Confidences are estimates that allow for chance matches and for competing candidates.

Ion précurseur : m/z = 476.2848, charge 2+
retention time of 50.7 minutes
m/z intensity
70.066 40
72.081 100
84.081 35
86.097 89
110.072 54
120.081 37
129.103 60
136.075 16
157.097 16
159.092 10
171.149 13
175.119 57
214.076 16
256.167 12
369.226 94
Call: GVVVLDPPR (prob. 80%); else another sequence or form (prob. 20%)
Peaks accounted for: 70.07 [immonium P], 72.08 [immonium V], 86.10 [immonium L/I], 129.10 [a2], 157.10 [b2], 175.12 [y1], 256.17 [b3], 369.23 [y3]

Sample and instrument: The sample analysed here came from Microbacterium sp. LEw-1055. The sample: strain: Viu22. The peptides come from proteins digested with trypsin. The experiment used Q Exactive HF as its mass spectrometer.